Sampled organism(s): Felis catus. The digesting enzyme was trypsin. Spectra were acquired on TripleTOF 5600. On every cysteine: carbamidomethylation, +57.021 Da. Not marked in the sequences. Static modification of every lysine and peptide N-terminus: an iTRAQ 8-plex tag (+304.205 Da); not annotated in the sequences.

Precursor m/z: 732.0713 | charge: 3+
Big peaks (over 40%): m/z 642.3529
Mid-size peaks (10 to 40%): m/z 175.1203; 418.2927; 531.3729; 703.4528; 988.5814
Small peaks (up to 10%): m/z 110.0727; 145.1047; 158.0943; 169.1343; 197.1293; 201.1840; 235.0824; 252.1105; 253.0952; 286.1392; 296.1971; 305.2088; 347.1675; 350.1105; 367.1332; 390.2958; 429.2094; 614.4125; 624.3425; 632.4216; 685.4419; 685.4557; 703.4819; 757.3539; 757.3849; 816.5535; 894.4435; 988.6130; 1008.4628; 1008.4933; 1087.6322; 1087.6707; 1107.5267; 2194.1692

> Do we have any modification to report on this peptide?
No.

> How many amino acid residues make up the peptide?
Residue count: 18.

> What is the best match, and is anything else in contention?
LITAIGDVVNHDPVVGDR
Est. probability: 0.99

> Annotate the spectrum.
y1 175.1203
y3 347.1675
y6 642.3529
y7 757.3849
y8 894.4435
y9 1008.4933
b1 418.2927
b2 531.3729
b3 632.4216
b4 703.4528
b5 816.5535
b7 988.6130
b8 1087.6707
y1-17 158.0943
y4-17 429.2094
y6-18 624.3425
b3-18 614.4125
b4-18 685.4557
a1 390.2958
int. PV-28 169.1343
int. PV 197.1293
int. NH 252.1105
int. HD 253.0952
int. IGD 286.1392
int. PVV 296.1971
int. NHD 367.1332
immonium H 110.0727

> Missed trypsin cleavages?
It has none.

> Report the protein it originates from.
Glycogen phosphorylase, muscle form (PYGM, P00489, Oryctolagus cuniculus), residues 623 to 640 (shared; other genes: 1).